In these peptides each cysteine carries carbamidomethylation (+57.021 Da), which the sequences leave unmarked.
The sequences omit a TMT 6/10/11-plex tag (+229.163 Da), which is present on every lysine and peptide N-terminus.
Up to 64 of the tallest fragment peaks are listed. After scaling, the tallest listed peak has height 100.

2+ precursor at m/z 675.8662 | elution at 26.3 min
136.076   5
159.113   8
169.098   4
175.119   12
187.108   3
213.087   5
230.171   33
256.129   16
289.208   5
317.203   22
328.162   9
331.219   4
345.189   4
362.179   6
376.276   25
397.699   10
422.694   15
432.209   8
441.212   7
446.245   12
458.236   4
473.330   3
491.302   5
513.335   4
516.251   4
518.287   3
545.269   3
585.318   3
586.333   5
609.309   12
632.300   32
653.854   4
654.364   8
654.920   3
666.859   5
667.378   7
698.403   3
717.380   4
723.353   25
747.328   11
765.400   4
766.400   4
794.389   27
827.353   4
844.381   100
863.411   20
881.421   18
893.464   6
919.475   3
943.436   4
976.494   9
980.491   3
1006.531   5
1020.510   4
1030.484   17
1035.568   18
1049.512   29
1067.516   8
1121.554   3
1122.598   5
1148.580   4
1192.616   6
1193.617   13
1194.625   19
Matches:
  TTFGEAGLP[Oxidation]GR (confidence 0.40)
Ion assignments: {"175.119": "y1", "230.171": "intact tag", "328.162": "y3-NH3", "331.219": "b1", "345.189": "y3", "586.333": "y6", "666.859": "parent-H2O²⁺", "765.400": "b5", "893.464": "b7", "919.475": "y9", "1020.510": "y10"}

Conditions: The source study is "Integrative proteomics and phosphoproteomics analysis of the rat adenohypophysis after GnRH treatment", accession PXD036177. Sampled organism(s): Rattus norvegicus. Sample conditions: material: adenohypophysis; multiplexed conditions: negative control and GnRH (gonadorelin) treated. Proteins were digested with trypsin. Instrument: Q Exactive HF (fragmentation by HCD).